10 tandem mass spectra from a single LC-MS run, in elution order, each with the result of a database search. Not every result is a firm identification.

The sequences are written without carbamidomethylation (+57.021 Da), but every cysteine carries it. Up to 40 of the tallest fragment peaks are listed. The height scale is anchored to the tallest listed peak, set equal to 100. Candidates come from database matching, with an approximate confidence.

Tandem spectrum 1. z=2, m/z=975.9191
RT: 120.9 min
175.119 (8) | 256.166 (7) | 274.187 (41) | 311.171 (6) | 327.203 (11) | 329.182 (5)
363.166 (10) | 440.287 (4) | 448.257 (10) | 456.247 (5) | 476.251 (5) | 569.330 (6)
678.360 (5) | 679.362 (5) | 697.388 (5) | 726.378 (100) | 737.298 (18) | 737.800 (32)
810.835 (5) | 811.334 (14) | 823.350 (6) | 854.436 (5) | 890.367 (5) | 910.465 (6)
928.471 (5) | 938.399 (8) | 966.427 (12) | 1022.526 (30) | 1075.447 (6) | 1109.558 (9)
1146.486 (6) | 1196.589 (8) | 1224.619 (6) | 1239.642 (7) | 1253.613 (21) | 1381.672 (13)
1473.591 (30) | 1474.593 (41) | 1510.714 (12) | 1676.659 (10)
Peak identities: {"175.119": "y1 +R", "274.187": "y2 +V", "1146.486": "y10", "1473.591": "y13 +PDD", "737.298": "y13 2+", "810.835": "y14 2+ +F", "329.182": "b4", "476.251": "b5 +F", "311.171": "b4-H2O", "448.257": "a5", "363.166": "GSAF internal", "737.800": "y13 2+ 13C", "811.334": "y14 2+ 13C", "1474.593": "y13 13C"}
Top hit: IGSAFPDDGHDETSMDVR with an M+2 precursor (strong, 85%)
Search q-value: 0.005
Stretches of unproven order: I1-A4, P6-D8, G9-D16

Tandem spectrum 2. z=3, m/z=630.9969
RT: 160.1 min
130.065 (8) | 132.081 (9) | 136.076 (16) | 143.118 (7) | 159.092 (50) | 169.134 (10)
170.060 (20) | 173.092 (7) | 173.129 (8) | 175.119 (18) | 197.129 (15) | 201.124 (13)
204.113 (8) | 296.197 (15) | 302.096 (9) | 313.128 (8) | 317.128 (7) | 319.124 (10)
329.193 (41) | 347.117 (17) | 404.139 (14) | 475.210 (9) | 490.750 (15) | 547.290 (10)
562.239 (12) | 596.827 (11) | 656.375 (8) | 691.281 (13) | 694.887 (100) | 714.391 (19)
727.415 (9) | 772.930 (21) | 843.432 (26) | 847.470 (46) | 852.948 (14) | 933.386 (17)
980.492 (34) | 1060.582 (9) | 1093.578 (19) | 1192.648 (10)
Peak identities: no ion series assigned
Top hit: not identified

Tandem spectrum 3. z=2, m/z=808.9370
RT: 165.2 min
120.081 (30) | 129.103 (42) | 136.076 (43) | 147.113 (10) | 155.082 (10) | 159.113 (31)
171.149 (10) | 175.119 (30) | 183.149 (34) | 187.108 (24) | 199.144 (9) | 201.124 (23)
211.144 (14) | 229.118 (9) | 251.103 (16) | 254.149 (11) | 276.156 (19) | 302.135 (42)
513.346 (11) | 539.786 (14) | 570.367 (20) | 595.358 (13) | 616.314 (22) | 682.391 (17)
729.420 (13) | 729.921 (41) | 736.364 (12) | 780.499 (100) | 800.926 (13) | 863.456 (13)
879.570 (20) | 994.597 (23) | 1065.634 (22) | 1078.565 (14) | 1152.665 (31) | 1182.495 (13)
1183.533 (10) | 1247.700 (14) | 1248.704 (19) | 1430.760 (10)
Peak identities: {"147.113": "y1 +K", "513.346": "y5", "570.367": "y6 +G", "780.499": "y8 +PL", "879.570": "y9 +V", "994.597": "y10 +D", "1065.634": "y11 +A", "1152.665": "y12 +S", "1430.760": "y14 +DY", "187.108": "b2 +SV", "302.135": "b3 +D", "129.103": "y1-H2O", "159.113": "a2", "155.082": "GP internal", "183.149": "PL-CO internal", "211.144": "PL internal", "251.103": "YS internal", "136.076": "imm Y"}
Top hit: SVDYSADVPLGPGIVK (very strong, 99%)
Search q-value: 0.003
Stretches of unproven order: S1-V2, P9-L10, P12-V15

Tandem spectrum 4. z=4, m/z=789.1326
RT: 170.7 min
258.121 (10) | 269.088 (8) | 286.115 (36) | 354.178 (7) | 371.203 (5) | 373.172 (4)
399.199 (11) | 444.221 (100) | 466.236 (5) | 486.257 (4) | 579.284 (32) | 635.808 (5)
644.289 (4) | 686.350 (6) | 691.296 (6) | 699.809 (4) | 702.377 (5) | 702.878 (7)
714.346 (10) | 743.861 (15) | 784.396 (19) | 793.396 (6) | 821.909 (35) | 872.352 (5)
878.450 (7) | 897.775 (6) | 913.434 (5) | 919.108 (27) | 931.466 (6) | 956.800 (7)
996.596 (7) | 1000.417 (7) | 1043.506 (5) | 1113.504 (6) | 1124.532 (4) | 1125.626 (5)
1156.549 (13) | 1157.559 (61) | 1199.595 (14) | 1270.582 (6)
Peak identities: {"444.221": "y4", "784.396": "y7 +PKD", "931.466": "y8 +F", "466.236": "y8 2+", "354.178": "y9 3+ +E", "1157.559": "y10 +P", "579.284": "y10 2+", "686.350": "y12 2+ +TL", "743.861": "y13 2+ +D", "793.396": "y14 2+ +V", "821.909": "y15 2+ +G", "878.450": "y16 2+ +L", "373.172": "GVDT internal", "714.346": "PEFPKD internal"}
Top hit: EGDVKGSSNAGVM(ox)QLGVDTLPEFPKDPGDR with a sodium ion in place of a proton (+21.982 Da) (unlocalised) (weak, 40%)

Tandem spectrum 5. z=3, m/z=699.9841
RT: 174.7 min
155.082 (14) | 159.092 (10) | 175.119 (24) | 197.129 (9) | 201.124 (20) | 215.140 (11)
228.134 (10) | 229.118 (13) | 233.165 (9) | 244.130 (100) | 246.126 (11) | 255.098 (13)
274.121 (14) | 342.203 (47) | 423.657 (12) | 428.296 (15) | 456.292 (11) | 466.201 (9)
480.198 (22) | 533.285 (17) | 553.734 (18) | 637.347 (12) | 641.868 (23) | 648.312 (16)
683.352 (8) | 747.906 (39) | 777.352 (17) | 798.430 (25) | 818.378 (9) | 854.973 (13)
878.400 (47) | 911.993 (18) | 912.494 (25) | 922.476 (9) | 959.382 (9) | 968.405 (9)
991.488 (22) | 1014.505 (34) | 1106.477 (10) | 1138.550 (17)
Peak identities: {"175.119": "y1 +R", "533.285": "y4 +NPF", "648.312": "y5 +D", "777.352": "y6 +E", "878.400": "y7 +T", "991.488": "y8 +L", "1138.550": "y9 +F", "423.657": "b6 2+", "959.382": "b7 +L", "480.198": "b7 2+", "553.734": "b8 2+ +F"}
Top hit: KECHCMLFLTEDNPFR with an M+1 precursor (very strong, 99%)
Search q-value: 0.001
Stretches of unproven order: K1-M6, N13-F15

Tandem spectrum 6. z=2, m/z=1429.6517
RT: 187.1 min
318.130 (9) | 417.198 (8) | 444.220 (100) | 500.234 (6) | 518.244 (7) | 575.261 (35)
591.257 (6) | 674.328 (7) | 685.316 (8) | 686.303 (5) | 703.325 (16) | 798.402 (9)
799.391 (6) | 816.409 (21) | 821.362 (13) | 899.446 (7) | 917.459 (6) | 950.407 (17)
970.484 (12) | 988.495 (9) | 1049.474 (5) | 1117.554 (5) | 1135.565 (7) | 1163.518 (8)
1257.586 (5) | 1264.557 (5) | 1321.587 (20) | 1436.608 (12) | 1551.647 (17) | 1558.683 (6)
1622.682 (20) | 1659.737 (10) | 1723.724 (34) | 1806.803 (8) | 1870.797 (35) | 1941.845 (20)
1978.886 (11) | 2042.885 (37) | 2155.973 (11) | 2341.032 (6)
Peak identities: no ion series assigned
Top hit: no reliable match

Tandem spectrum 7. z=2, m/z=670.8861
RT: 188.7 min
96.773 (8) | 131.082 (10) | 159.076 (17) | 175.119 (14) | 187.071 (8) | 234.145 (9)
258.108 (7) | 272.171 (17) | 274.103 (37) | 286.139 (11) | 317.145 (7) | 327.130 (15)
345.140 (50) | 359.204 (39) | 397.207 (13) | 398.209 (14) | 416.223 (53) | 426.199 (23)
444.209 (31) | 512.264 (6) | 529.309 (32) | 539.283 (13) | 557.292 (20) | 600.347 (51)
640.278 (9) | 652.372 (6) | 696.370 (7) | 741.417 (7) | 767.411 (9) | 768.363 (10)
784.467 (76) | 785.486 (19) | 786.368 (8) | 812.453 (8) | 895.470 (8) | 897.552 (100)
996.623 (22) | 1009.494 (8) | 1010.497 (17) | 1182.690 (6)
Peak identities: {"175.119": "y1 +R", "359.204": "y3 +AP(ox)", "416.223": "y4 +G", "529.309": "y5 +I", "600.347": "y6 +A", "784.467": "y8 +LA", "897.552": "y9 +L", "996.623": "y10 +V", "1182.690": "y12 +DA", "159.076": "b2 +AS", "274.103": "b3 +D", "345.140": "b4 +A", "444.209": "b5 +V", "557.292": "b6 +L", "741.417": "b8 +LA", "812.453": "b9 +A", "327.130": "b4-H2O", "426.199": "b5-H2O", "539.283": "b6-H2O", "652.372": "b7-H2O", "131.082": "a2", "317.145": "a4", "187.071": "DA internal", "286.139": "DAV internal"}
Top hit: ASDAVLLAAIGAP(ox)R (weak, 40%)

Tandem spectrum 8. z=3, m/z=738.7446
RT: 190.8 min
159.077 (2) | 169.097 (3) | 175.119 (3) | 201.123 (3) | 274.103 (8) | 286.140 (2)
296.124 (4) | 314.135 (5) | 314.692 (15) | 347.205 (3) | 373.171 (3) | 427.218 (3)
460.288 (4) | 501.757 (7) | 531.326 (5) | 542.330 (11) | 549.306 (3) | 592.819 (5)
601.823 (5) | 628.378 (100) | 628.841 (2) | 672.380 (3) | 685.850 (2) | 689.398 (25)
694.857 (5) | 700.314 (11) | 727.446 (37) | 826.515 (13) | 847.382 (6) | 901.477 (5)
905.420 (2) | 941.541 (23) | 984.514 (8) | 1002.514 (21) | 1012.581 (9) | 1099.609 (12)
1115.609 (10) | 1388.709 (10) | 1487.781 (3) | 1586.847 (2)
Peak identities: {"175.119": "y1 +R", "347.205": "y3 +TA", "460.288": "y4 +L", "531.326": "y5 +A", "628.378": "y6 +P", "314.692": "y6 2+", "727.446": "y7 +V", "826.515": "y8 +V", "941.541": "y9 +D", "1012.581": "y10 +A", "1099.609": "y11 +S", "542.330": "b5", "689.398": "b6 +F", "901.477": "b8 +PD", "1115.609": "b10 +TL", "601.823": "b11 2+ +S", "1388.709": "b13 +AD", "694.857": "b13 2+", "1487.781": "b14 +V", "1586.847": "b15 +V", "984.514": "b9-H2O", "549.306": "b10-H2O 2+", "592.819": "b11-H2O 2+", "685.850": "b13-H2O 2+", "159.077": "SA internal", "169.097": "PA internal", "201.123": "LS internal", "274.103": "SAD internal", "286.140": "ADV internal", "296.124": "PDT-H2O internal", "314.135": "PDT internal", "373.171": "SADV internal", "427.218": "PDTL internal"}
Top hit: KATQIFPDTLSADVVPALTAR (very strong, 99%)
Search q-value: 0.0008
Stretches of unproven order: K1-I5, P7-D8, T9-L10, T19-A20

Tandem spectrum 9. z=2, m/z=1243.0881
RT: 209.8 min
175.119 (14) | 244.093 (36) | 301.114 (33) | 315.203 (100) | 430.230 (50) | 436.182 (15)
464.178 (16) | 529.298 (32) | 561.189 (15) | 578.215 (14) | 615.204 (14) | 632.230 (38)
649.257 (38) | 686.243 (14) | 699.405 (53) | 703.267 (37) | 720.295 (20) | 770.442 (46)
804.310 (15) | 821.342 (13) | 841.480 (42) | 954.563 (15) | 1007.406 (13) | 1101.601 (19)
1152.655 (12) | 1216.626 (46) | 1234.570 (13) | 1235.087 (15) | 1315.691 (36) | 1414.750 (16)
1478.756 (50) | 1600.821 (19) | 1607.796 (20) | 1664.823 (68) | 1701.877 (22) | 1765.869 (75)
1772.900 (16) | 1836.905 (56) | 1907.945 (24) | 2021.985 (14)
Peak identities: {"315.203": "y3 +PAK", "430.230": "y4 +D", "529.298": "y5 +V", "699.405": "y7 +GI", "770.442": "y8 +A", "841.480": "y9 +A", "954.563": "y10 +L", "1101.601": "y11 +M(ox)", "1216.626": "y12 +D", "1315.691": "y13 +V", "1478.756": "y14 +Y", "1607.796": "y15 +E", "1664.823": "y16 +G", "1765.869": "y17 +T", "1836.905": "y18 +A", "1907.945": "y19 +A", "2021.985": "y20 +N", "244.093": "b2 +NE", "301.114": "b3 +G", "464.178": "b4 +Y", "578.215": "b5 +N", "649.257": "b6 +A", "720.295": "b7 +A", "821.342": "b8 +T", "1007.406": "b10 +GE", "1414.750": "y14-CH4SO", "1600.821": "y16-CH4SO", "1701.877": "y17-CH4SO", "1772.900": "y18-CH4SO", "561.189": "b5-NH3", "632.230": "b6-NH3", "703.267": "b7-NH3", "804.310": "b8-NH3", "436.182": "a4", "1234.570": "precursor-NH3 2+"}
Top hit: NEGYNAATGEYVDM(ox)LAAGIVDPAK (very strong, 99%)
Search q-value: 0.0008
Stretches of unproven order: N1-E2, G18-I19, P22-K24

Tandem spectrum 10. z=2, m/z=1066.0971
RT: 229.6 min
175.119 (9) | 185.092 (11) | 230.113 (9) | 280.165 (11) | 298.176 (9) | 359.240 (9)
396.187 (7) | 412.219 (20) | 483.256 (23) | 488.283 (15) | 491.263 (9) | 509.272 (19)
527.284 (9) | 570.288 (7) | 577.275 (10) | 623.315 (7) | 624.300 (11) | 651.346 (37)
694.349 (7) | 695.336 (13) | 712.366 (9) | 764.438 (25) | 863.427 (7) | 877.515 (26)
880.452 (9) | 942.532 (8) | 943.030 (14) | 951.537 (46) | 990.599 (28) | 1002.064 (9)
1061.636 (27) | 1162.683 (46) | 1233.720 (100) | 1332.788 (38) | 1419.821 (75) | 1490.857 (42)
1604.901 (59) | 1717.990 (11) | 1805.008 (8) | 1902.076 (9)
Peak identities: {"175.119": "y1 +R", "488.283": "y4 +E(me)VA", "651.346": "y5 +Y", "764.438": "y6 +L", "877.515": "y7 +L", "990.599": "y8 +L", "1061.636": "y9 +A", "1162.683": "y10 +T", "1233.720": "y11 +A", "1332.788": "y12 +V", "1419.821": "y13 +S", "1490.857": "y14 +A", "1604.901": "y15 +N", "1717.990": "y16 +L", "1805.008": "y17 +S", "1902.076": "y18 +P", "951.537": "y18 2+", "1002.064": "y19 2+ +T", "230.113": "b3 +GAT", "527.284": "b6 +PSL", "712.366": "b8 +NA", "942.532": "y18-H2O 2+", "943.030": "y18-NH3 2+", "396.187": "b5-H2O", "509.272": "b6-H2O", "623.315": "b7-H2O", "624.300": "b7-NH3", "694.349": "b8-H2O", "695.336": "b8-NH3", "880.452": "b10-H2O", "185.092": "PS internal", "280.165": "PSL-H2O internal", "298.176": "PSL internal", "412.219": "PSLN internal", "483.256": "PSLNA internal", "570.288": "PSLNAS internal"}
Top hit: GATPSLNASVATALLLYE(me)VAR (weak, 50%)

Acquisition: The protease used was trypsin. MS2 spectra: HCD, acquired on Q Exactive.